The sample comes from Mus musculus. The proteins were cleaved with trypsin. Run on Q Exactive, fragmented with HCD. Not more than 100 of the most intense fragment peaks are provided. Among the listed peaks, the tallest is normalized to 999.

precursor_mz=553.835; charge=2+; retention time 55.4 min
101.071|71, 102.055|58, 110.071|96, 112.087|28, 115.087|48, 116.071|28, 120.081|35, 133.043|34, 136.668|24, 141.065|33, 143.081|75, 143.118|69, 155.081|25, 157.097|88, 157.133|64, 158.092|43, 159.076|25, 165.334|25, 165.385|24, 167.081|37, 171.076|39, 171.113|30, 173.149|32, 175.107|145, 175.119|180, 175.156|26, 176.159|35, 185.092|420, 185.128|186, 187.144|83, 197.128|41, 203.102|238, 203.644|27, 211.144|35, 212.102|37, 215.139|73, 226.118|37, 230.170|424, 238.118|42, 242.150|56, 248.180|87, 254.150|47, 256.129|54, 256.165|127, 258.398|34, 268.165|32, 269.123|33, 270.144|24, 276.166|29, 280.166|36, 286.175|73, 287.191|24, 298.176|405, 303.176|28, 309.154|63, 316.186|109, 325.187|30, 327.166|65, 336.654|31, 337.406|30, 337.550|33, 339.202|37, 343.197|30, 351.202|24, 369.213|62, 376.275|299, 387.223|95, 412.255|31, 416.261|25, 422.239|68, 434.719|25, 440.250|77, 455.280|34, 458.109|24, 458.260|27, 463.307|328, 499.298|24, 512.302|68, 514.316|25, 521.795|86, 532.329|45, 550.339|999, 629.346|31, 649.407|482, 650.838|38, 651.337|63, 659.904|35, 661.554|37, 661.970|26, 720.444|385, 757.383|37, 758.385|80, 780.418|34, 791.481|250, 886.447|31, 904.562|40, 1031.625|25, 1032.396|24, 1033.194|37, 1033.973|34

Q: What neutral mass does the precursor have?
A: 1105.655 Da. Working: subtract the proton mass 1.00728 from the m/z, then multiply by 2.

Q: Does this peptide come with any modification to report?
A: Yes, record a TMT 6/10/11-plex tag on K9.

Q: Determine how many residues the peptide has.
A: It has 9 residues.

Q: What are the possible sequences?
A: TTLAAVSSK[+229.1629]
Reliability: almost certain, 99%

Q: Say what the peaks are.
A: y1 = 376.275, y2 = 463.307, y3 = 550.339, y4 = 649.407, y5 = 720.444, y6 = 791.481, y7 = 904.562, b2 = 203.102, b3 = 316.186, b4 = 387.223, b5 = 458.260, y3-H2O = 532.329, b2-H2O = 185.092, b3-H2O = 298.176, b4-H2O = 369.213, b5-H2O = 440.250, a2 = 175.107, internal AA-CO = 115.087, internal AA = 143.081, internal AV-CO = 143.118, internal LA-CO = 157.133, internal AV = 171.113, internal LA = 185.128, internal TL-CO = 187.144, internal TL-H2O = 197.128, internal TL = 215.139, internal AAV = 242.150, internal LAA = 256.165, internal TLA-H2O = 268.165, internal TLA = 286.175, intact tag = 230.170

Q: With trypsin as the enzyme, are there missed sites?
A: It has none.

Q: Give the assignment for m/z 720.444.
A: The peak at m/z 720.444 belongs to y5, i.e. the last 5 residues (AVSSK), charge 1+.